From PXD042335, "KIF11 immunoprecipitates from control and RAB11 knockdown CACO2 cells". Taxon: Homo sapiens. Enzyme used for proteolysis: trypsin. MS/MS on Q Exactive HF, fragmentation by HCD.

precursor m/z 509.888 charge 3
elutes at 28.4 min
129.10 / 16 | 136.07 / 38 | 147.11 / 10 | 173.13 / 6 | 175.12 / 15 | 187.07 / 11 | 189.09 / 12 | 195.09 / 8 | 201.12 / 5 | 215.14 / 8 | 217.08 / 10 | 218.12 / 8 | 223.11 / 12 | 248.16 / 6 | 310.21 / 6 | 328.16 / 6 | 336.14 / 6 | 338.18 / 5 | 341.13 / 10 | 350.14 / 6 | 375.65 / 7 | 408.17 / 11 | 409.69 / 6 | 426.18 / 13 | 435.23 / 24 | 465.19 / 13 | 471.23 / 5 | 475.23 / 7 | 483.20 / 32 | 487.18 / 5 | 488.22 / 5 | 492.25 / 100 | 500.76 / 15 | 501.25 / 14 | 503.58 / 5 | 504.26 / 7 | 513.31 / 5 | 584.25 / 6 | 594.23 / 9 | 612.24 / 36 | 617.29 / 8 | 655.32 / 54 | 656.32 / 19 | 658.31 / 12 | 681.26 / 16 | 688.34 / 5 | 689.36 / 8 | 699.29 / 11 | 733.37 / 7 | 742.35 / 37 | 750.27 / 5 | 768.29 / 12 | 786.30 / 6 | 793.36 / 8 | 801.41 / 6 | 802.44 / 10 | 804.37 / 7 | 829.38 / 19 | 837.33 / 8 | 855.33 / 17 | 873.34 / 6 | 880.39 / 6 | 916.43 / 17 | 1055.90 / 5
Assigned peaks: 136.07 = imm. Y; 175.12 = y1; 187.07 = int. GQ(deam); 189.09 = int. Q(deam)S-CO; 195.09 = b2; 217.08 = int. Q(deam)S; 218.12 = y3(2+); 328.16 = y5(2+); 338.18 = y2; 341.13 = b8-H2O(2+); 350.14 = b8(2+); 408.17 = b5-H2O; 426.18 = b5; 435.23 = y3; 465.19 = b6-H2O; 475.23 = y4-NH3; 483.20 = b6; 492.25 = y4; 594.23 = b7-H2O; 612.24 = b7; 655.32 = y5; 681.26 = b8-H2O; 742.35 = y6; 768.29 = b9-H2O; 786.30 = b9; 829.38 = y7; 855.33 = b10-H2O; 873.34 = b10; 916.43 = y8
Top candidate: HGSGSGQ(deam)SSSYGPYR
Reliability: 0.99
Modified residues: deamidation on Q7; Molecular formula: C63H90N20O25; Explained intensity: 67%; From protein: Hornerin (HRNR, Q86YZ3); Location: 1014-1028; Species: Homo sapiens; Neutral mass: 1526.642 Da; Stretches of unproven order: H1-G2, S3-S5